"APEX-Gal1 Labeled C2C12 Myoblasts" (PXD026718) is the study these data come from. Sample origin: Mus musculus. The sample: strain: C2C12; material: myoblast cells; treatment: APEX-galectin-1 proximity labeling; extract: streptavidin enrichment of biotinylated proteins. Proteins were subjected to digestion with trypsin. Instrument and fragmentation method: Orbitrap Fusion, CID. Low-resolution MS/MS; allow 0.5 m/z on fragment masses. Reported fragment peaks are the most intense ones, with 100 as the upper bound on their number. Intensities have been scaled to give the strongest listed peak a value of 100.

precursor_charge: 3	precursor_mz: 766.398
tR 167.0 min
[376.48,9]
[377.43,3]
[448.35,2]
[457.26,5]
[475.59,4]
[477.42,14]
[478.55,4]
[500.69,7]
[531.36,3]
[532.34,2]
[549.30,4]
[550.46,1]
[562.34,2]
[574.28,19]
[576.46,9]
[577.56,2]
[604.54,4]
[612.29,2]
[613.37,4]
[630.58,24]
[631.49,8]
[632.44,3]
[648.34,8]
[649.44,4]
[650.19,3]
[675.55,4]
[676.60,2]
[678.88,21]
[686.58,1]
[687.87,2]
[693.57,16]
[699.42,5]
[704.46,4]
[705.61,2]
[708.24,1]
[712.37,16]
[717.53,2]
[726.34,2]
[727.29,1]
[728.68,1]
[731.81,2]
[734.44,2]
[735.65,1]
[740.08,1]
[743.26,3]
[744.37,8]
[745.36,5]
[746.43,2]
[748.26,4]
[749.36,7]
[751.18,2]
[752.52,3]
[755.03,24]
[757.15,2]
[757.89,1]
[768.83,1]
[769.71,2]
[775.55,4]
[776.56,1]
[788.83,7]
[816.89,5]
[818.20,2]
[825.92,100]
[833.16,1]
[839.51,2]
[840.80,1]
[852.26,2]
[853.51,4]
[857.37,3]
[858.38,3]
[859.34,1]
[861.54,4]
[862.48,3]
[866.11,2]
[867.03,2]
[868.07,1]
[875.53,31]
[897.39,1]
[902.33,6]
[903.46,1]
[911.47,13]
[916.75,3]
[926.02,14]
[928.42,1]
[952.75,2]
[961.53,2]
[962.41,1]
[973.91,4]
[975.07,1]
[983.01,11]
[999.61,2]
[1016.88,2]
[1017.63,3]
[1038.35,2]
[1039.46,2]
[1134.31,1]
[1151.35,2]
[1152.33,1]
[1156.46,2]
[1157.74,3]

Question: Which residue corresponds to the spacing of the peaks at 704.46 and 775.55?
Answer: Subtraction gives 71.09, which matches the residue mass of alanine (A) (71.04).

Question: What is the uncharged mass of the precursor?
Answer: It is 2296.172 Da, since (m/z − 1.00728) × 3 gives that value.

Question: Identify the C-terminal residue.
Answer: Lysine (K).

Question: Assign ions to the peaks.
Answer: 376.48 (y1), 477.42 (y2), 576.46 (y3), 704.46 (y4), 775.55 (y5), 630.58 (y9 2+), 712.37 (y10 2+), 825.92 (y12 2+), 926.02 (y14 2+), 983.01 (y15 2+), 549.30 (b5), 648.34 (b6), 693.57 (b12 2+), 861.54 (b15 2+), 531.36 (b5-H2O), 744.37 (b7-NH3), 377.43 (y1 13C), 478.55 (y2 13C), 550.46 (b5 13C), 577.56 (y3 13C), 649.44 (b6 13C), 705.61 (y4 13C), 776.56 (y5 13C)

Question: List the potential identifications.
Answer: SDMNTVLNYIFSHAQVTK(tmt)
Chance of being right: 99%

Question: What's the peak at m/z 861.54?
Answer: For m/z 861.54, the assignment is b15 2+: the first 15 residues (SDMNTVLNYIFSHAQ), charge 2+.

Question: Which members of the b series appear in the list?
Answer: b5, b6, b12 and b15.